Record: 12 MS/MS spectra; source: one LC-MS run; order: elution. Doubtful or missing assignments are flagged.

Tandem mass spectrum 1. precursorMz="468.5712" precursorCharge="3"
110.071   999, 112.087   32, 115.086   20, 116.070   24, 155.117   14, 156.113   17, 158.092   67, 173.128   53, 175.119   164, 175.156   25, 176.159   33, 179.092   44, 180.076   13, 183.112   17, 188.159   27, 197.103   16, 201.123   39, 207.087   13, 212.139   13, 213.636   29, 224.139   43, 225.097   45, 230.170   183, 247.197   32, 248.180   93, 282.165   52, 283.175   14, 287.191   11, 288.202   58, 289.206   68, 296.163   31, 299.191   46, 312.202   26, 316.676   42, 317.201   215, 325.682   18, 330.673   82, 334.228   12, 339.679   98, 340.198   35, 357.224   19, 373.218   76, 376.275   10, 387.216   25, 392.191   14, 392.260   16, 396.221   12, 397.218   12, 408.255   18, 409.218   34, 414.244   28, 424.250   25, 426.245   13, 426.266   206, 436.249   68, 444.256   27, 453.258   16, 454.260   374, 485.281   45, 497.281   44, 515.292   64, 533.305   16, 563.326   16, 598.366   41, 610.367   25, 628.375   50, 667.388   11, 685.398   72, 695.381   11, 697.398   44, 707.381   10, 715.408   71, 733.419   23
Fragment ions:
175.119 → y1 +R
288.202 → y2 +L
317.201 → b1 +[TMT6plex]-S
454.260 → b2 +H
296.163 → b3(2+) +H
339.679 → b4(2+) +S
396.221 → b5(2+) +L
158.092 → y1-NH3
357.224 → y3-H3PO4
444.256 → y4-H3PO4
515.292 → y5-H3PO4
628.375 → y6-H3PO4
715.408 → y7-H3PO4
436.249 → b2-H2O
330.673 → b4-H2O(2+)
387.216 → b5-H2O(2+)
289.206 → a1
426.266 → a2
563.326 → a3
173.128 → int(SL-CO)
183.112 → int(SL-H2O)
197.103 → int(HS-CO)
201.123 → int(SL)
207.087 → int(HS-H2O)
225.097 → int(HS)
409.218 → int(HSLA)
110.071 → imm(H)
112.087 → imm(R-NH3)
230.170 → whole tag
Interpretation: [TMT6plex]-SHHSLASS[Phospho]LR
How sure: favoured, 75%
Alternative assignments: [TMT6plex]-SHHSLAS[Phospho]SLR (outside chance, 20%)
Neutral mass: 1402.692 Da

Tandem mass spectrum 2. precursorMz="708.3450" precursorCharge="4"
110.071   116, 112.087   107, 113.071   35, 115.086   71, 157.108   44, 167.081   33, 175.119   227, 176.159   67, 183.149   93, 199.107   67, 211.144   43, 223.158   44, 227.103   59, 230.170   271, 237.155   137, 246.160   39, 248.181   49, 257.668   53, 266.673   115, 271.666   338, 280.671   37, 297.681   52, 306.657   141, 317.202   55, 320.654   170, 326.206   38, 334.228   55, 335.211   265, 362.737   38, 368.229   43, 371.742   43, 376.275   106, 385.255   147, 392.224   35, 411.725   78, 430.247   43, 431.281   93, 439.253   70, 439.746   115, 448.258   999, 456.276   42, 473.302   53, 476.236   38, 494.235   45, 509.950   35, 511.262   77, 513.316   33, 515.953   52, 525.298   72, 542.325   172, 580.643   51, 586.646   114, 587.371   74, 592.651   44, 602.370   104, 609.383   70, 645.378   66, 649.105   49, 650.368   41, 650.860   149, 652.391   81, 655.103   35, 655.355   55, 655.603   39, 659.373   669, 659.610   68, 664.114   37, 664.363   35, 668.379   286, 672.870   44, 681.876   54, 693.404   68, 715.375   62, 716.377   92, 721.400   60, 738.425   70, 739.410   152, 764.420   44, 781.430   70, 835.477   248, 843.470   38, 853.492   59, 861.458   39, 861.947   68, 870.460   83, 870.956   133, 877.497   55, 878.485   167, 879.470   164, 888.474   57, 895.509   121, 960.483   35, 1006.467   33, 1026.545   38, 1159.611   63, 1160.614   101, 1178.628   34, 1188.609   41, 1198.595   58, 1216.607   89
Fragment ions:
175.119 → y1 +R
385.255 → y3 +PL
335.211 → y5(2+) +QR
895.509 → y7 +PE
448.258 → y7(2+)
317.202 → b1 +[TMT6plex]-S
473.302 → b2 +R
237.155 → b2(2+)
320.654 → b3(2+) +S[Phospho]
157.108 → y1-H2O
368.229 → y3-NH3
652.391 → y5-NH3
781.430 → y6-NH3
877.497 → y7-H2O
878.485 → y7-NH3
439.253 → y7-H2O(2+)
439.746 → y7-NH3(2+)
456.276 → b2-NH3
542.325 → b3-H3PO4
271.666 → b3-H3PO4(2+)
511.262 → int(PEQR)
721.400 → int(PEQRPL)
110.071 → imm(H)
112.087 → imm(R-NH3)
230.170 → whole tag
Interpretation: [TMT6plex]-SRS[Phospho]PITTNHRPS[Phospho]PDPEQRPLR
How sure: favoured, 70%
Alternative assignments: [TMT6plex]-SRS[Phospho]PITT[Phospho]NHRPSPDPEQRPLR (outside chance, 10%); [TMT6plex]-SRS[Phospho]PIT[Phospho]TNHRPSPDPEQRPLR (outside chance, 10%)
Neutral mass: 2829.351 Da

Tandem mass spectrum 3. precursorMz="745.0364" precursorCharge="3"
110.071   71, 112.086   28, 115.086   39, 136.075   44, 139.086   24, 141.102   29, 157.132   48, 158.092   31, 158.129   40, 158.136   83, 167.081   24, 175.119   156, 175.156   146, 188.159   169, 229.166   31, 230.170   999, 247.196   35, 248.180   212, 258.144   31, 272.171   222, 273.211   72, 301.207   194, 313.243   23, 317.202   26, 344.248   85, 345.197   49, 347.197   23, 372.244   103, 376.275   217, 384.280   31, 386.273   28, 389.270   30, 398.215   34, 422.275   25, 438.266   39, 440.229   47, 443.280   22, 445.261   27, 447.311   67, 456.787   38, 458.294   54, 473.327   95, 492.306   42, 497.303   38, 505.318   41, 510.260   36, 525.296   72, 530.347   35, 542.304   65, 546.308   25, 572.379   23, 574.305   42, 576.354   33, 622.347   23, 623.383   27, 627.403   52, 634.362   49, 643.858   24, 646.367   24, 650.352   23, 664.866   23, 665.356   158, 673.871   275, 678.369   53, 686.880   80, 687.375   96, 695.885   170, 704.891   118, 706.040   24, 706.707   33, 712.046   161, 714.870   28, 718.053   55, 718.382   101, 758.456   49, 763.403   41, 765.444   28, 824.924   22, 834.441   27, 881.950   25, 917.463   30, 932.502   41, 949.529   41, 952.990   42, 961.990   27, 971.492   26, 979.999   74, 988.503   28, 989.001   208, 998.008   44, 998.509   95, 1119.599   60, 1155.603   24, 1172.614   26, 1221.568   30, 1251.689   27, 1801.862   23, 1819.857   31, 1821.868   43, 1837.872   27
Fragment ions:
376.275 → y1 +K[TMT6plex]
473.327 → y2 +P
530.347 → y3 +G
627.403 → y4 +P
301.207 → b1 +[TMT6plex]-A
438.266 → b2 +H
525.296 → b3 +S
622.347 → b4 +P
347.197 → b5(2+) +A
440.229 → b7(2+) +EG
510.260 → b9-H2O(2+)
273.211 → a1
497.303 → a3
110.071 → imm(H)
230.170 → whole tag
Interpretation: [TMT6plex]-AHSPAEGASVESSS[Phospho]PGPK[TMT6plex]
How sure: uncertain, 40%
Alternative assignments: [TMT6plex]-AHSPAEGAS[Phospho]VESSSPGPK[TMT6plex] (outside chance, 25%); [TMT6plex]-AHSPAEGASVES[Phospho]SSPGPK[TMT6plex] (outside chance, 10%); [TMT6plex]-AHSPAEGASVESS[Phospho]SPGPK[TMT6plex] (outside chance, 10%)
Neutral mass: 2232.087 Da

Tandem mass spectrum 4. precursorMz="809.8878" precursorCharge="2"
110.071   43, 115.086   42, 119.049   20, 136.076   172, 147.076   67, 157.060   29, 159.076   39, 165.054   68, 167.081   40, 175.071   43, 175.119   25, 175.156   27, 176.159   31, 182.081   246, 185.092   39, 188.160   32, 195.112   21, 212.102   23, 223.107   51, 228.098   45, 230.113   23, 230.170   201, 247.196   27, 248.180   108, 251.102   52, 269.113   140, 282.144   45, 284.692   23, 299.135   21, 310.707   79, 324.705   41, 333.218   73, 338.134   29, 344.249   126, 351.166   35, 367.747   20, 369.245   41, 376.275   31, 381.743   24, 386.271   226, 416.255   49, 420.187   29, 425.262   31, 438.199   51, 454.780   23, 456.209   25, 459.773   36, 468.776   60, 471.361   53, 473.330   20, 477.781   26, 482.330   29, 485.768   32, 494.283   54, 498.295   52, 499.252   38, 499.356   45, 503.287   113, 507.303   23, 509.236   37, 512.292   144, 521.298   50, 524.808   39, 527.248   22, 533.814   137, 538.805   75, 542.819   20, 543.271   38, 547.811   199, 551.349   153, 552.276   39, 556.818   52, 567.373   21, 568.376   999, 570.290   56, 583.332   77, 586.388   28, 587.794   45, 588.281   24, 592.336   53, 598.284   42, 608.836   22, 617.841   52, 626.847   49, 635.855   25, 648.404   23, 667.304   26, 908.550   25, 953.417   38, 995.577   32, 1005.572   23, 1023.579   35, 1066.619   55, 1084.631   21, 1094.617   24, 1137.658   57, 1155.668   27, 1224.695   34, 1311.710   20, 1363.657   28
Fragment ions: no assignments
Interpretation: unidentified
Neutral mass: 1617.761 Da

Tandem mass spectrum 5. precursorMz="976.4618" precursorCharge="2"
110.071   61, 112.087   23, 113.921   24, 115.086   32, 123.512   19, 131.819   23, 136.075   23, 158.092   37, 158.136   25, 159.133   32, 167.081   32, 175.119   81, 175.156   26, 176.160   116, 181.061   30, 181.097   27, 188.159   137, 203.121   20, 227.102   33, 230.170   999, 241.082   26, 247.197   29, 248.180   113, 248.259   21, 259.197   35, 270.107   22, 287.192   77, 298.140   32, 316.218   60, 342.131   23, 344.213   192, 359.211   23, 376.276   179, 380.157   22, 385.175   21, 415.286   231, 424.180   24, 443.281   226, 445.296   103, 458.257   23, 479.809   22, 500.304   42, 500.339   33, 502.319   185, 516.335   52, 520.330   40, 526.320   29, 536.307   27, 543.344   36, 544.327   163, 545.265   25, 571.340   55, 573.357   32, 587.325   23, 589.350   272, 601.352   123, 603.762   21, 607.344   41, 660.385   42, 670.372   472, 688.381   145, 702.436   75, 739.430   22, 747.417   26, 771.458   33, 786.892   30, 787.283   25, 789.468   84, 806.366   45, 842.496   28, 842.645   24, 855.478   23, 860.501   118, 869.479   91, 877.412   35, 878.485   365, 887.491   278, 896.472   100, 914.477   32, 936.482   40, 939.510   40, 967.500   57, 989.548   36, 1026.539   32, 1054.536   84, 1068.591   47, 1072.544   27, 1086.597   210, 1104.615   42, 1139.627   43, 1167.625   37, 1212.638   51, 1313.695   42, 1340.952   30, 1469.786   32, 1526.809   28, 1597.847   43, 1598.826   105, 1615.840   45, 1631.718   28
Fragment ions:
376.276 → y1 +K[TMT6plex]
287.192 → b1 +[TMT6plex]-G
344.213 → b2 +G
443.281 → b3 +V
544.327 → b4 +T
601.352 → b5 +G
445.296 → y2-H3PO4
502.319 → y3-H3PO4
589.350 → y4-H3PO4
702.436 → y5-H3PO4
789.468 → y6-H3PO4
860.501 → y7-H3PO4
989.548 → y8-H3PO4
1086.597 → y9-H3PO4
526.320 → b4-H2O
670.372 → b6-H3PO4
896.472 → b8-H3PO4
967.500 → b9-H3PO4
1054.536 → b10-H3PO4
1167.625 → b11-H3PO4
259.197 → a1
316.218 → a2
415.286 → a3
516.335 → a4
573.357 → a5
227.102 → int(PE)
298.140 → int(PEA)
385.175 → int(PEAS)
230.170 → whole tag
Interpretation: [TMT6plex]-GGVTGS[Phospho]PEASISGS[Phospho]K[TMT6plex]
How sure: uncertain, 50%
Alternative assignments: [TMT6plex]-GGVTGS[Phospho]PEASIS[Phospho]GSK[TMT6plex] (uncertain, 50%)
Neutral mass: 1950.909 Da

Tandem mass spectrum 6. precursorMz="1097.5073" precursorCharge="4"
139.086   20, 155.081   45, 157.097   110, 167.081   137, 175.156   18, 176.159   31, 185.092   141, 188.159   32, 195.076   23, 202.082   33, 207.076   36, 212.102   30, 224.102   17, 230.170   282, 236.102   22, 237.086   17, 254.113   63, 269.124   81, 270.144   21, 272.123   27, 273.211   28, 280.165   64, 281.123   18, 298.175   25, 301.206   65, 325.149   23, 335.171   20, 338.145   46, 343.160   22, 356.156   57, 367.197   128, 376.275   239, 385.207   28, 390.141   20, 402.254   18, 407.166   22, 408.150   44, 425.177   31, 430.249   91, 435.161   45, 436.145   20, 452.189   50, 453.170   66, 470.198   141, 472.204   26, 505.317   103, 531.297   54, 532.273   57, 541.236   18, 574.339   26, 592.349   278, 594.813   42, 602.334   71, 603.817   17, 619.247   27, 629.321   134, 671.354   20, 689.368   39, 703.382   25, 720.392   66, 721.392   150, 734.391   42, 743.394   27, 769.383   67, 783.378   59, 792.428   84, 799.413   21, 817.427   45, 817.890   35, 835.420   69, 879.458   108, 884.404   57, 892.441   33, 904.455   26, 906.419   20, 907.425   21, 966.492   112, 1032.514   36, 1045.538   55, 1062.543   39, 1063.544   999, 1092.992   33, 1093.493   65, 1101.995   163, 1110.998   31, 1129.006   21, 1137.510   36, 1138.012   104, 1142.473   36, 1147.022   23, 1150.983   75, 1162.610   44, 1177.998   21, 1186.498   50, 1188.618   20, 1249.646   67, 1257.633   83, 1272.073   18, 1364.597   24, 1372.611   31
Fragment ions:
376.275 → y1 +K[TMT6plex]
505.317 → y2 +E
592.349 → y3 +S
721.392 → y4 +E
792.428 → y5 +A
879.458 → y6 +S
966.492 → y7 +S
1063.544 → y8 +P
532.273 → y8(2+)
1162.610 → y9 +V
1249.646 → y10 +S
301.206 → b1 +[TMT6plex]-A
430.249 → b2 +E
531.297 → b3 +T
602.334 → b4 +A
689.368 → b5 +S
817.427 → b6 +Q
904.455 → b7 +S
1032.514 → b8 +Q
1188.618 → b9 +R
594.813 → b9(2+)
783.378 → b12(2+) +S[Phospho]PI
884.404 → b14(2+) +SD
1150.983 → b19(2+)
1186.498 → b20(2+) +A
574.339 → y3-H2O
703.382 → y4-H2O
1045.538 → y8-H2O
671.354 → b5-H2O
799.413 → b6-H2O
1257.633 → b10-H3PO4
629.321 → b10-H3PO4(2+)
734.391 → b12-H3PO4(2+)
817.890 → b13-H2O(2+)
835.420 → b14-H3PO4(2+)
892.441 → b15-H3PO4(2+)
1101.995 → b19-H3PO4(2+)
1142.473 → b19-NH3(2+)
1137.510 → b20-H3PO4(2+)
1177.998 → b20-NH3(2+)
273.211 → a1
402.254 → a2
1092.992 → precursor-H2O(4+)
155.081 → int(PG)
157.097 → int(PS-CO)
167.081 → int(PS-H2O)
185.092 → int(PS)
202.082 → int(NS)
212.102 → int(NP)
254.113 → int(PSS-H2O)
269.124 → int(PGN)
272.123 → int(PSS)
280.165 → int(PIS-H2O)
298.175 → int(PIS)
343.160 → int(PSSA)
356.156 → int(PGNS)
385.207 → int(PSLS)
470.198 → int(PGNSN)
472.204 → int(PSSAE)
230.170 → whole tag
Interpretation: [TMT6plex]-AETASQSQRS[Phospho]PISDNSGC[Carbamidomethyl]DAPGNSNPSLSVPSSAESEK[TMT6plex]
How sure: secure, 99%
Alternative assignments: none in contention
Mods: a TMT 6/10/11-plex tag on the N-terminus, phosphorylation on S10, carbamidomethylation on C18 and a TMT 6/10/11-plex tag on K38
Backbone bonds with an ion: 23 of 37
Neutral mass: 4386.000 Da
Residues the ladder does not order: S10-I12, S13-D14, N15-D19, P21-L28

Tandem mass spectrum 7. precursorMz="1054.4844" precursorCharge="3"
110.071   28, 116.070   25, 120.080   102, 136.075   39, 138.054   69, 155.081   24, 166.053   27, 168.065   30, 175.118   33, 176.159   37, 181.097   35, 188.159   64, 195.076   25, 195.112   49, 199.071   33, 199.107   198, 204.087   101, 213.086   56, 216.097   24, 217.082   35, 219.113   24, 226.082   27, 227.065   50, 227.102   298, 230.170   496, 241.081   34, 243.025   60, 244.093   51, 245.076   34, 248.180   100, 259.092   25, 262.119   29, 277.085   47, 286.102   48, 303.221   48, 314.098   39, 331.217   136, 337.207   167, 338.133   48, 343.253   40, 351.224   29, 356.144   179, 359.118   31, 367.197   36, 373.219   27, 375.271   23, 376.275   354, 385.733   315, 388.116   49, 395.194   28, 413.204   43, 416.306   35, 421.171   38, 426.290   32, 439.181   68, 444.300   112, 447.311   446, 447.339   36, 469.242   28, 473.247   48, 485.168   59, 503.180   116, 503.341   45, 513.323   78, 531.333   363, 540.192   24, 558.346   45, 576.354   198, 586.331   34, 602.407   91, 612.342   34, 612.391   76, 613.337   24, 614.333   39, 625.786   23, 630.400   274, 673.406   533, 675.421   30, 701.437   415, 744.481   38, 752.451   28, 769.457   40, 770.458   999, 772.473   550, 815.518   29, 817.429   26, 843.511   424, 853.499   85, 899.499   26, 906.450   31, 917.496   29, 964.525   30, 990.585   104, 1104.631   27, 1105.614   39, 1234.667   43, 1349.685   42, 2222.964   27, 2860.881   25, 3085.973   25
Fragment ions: no assignments
Interpretation: unassigned
Neutral mass: 3160.431 Da

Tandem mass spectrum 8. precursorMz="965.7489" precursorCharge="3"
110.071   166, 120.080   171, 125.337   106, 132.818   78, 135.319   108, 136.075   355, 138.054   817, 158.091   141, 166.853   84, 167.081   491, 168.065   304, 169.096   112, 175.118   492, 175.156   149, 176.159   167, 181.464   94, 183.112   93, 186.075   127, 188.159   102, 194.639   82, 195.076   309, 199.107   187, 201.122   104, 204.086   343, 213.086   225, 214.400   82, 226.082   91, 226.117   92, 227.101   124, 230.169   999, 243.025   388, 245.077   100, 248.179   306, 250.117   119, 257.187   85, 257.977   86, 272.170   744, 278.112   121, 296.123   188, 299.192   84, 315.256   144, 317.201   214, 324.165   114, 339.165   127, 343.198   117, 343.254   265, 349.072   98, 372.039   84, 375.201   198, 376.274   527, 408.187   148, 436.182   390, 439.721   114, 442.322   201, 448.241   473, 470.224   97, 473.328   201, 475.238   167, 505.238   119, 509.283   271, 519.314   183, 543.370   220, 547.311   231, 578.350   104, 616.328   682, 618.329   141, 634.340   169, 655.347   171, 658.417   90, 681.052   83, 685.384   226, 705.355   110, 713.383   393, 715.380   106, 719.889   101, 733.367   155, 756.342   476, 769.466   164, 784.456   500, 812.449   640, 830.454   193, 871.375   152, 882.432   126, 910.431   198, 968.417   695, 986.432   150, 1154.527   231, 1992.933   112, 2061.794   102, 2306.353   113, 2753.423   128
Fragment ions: no assignments
Interpretation: unassigned
Neutral mass: 2894.225 Da

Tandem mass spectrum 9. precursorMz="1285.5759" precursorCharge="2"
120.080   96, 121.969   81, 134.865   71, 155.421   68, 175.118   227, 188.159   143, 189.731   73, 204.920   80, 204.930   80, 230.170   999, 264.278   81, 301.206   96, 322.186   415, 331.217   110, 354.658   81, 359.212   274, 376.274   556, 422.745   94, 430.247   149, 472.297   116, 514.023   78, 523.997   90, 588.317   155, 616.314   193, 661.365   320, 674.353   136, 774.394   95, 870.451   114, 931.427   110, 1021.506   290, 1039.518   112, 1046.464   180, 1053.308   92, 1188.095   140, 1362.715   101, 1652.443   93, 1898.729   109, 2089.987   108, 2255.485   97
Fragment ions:
376.274 → y1 +K[TMT6plex]
301.206 → b1 +[TMT6plex]-A
430.247 → b2 +E
616.314 → b4 +GE
931.427 → b6 +WE
1046.464 → b7 +D
870.451 → y5-H3PO4
588.317 → a4
120.080 → imm(F)
230.170 → whole tag
Interpretation: [TMT6plex]-AEGEWEDQEALDYFS[Phospho]DK[TMT6plex]
How sure: probable, 90%
Alternative assignments: none in contention
Mods: a TMT 6/10/11-plex tag on the N-terminus, phosphorylation on S15 and a TMT 6/10/11-plex tag on K17
Backbone bonds with an ion: 6 of 16
Neutral mass: 2569.137 Da
Residues the ladder does not order: G3-E4, W5-E6, Q8-D16

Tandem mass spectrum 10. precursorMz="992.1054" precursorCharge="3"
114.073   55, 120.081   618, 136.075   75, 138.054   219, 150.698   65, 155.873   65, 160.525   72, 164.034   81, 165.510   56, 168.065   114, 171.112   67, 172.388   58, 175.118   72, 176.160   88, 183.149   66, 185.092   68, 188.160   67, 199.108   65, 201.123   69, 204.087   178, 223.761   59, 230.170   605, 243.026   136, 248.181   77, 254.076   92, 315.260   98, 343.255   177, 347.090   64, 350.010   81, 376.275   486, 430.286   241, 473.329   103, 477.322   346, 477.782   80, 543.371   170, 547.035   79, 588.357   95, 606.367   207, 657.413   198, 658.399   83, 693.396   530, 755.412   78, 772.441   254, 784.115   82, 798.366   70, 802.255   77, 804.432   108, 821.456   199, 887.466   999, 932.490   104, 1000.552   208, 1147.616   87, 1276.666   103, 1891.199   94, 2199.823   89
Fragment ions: no assignments
Interpretation: not identified
Neutral mass: 2973.294 Da

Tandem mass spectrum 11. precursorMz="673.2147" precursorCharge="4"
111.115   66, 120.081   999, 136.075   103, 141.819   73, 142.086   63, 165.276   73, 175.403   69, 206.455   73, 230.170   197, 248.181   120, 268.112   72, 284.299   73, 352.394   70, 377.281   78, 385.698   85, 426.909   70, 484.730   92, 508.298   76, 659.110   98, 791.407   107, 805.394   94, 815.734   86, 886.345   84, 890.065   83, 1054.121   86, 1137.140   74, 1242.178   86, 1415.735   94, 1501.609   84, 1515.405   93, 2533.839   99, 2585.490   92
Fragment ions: no assignments
Interpretation: no peptide assigned
Neutral mass: 2688.830 Da

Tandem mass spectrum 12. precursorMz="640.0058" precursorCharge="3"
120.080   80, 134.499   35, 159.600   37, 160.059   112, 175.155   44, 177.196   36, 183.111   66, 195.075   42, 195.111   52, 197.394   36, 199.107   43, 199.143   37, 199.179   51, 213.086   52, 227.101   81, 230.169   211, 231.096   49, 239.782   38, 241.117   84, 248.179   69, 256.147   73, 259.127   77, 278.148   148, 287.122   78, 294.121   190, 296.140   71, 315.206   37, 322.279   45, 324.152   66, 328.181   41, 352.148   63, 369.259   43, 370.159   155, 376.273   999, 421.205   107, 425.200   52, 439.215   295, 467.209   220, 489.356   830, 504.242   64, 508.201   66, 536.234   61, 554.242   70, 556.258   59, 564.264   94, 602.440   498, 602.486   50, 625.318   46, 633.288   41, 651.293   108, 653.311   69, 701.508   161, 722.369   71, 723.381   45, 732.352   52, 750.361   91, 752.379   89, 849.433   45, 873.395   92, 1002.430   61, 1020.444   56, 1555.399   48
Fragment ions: no assignments
Interpretation: unassigned
Neutral mass: 1916.996 Da

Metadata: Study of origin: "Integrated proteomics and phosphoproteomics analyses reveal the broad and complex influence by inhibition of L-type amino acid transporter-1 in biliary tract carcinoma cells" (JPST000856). Sampled organism(s): Homo sapiens. Recorded for this sample: strain: KKU-213; material: biliary tract cancer cells; extract: IMAC phosphopeptide enrichment. Protease: trypsin. The mass spectrometer was Q Exactive.